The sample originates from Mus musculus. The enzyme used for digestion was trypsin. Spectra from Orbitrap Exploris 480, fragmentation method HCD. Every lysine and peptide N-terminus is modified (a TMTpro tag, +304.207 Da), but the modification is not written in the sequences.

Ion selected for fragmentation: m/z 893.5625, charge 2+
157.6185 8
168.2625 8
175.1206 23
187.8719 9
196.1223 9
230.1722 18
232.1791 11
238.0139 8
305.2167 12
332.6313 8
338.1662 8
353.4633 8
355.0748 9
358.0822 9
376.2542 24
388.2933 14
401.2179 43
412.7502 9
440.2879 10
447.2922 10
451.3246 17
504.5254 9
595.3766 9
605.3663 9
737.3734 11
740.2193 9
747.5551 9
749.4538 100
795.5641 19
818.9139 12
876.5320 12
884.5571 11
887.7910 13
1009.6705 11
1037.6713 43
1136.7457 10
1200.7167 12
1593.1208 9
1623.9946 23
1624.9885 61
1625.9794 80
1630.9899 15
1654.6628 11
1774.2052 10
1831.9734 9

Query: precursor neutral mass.
The neutral mass is 1785.110 Da, from (m/z − 1.00728) × 2.

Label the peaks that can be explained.
y1+ (451.3246) | y3+ (595.3766) | y5+ (749.4538) | b1+ (376.2542) | b2+ (447.2922) | b4+ (605.3663) | b5+ (1037.6713) | a5+ (1009.6705) | parent-H2O++ (884.5571) | cleaved tag (305.2167)

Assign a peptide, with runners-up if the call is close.
AAGTKPGSGK
P(correct): 98%

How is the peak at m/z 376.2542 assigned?
The annotation at m/z 376.2542 is b1+, which stands for the first residue (A), charge 1+.

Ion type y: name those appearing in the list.
y1, y3 and y5.

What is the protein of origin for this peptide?
Nucleolar and coiled-body phosphoprotein 1 (Nolc1, E9Q5C9), residues 578 to 587.